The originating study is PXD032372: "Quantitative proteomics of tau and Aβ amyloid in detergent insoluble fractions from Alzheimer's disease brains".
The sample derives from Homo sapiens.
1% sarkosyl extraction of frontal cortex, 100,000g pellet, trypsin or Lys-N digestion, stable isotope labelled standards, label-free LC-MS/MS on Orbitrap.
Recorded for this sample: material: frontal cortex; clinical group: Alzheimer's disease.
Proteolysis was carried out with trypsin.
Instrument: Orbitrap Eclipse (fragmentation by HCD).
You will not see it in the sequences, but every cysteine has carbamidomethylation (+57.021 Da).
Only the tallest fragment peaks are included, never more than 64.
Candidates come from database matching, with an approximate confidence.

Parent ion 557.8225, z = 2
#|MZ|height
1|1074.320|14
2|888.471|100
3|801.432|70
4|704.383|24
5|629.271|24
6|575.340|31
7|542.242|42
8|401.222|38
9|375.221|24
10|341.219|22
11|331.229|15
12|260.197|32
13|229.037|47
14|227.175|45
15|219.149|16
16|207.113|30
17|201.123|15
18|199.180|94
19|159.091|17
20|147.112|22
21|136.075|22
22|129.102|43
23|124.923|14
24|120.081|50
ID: LLSPESLDIK
P(correct): 0.99
Other possibilities: none
Mods: none
Monoisotopic mass: 1113.6281 Da
Error: +2.1 ppm
Explained intensity: 68%
Cleavages seen: 7 of 9
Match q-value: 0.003
Species: Homo sapiens
Measured neutral mass: 1113.630 Da
Residues the ladder does not order: S6-L7
Annotation:
y1-H2O	129.102
y1	147.112
a2	199.180
LS internal	201.123
b2	227.175
y2	260.197
y3	375.221
y7 2+	401.222
PESLD internal	542.242
y5	575.340
y6	704.383
y7	801.432
y8	888.471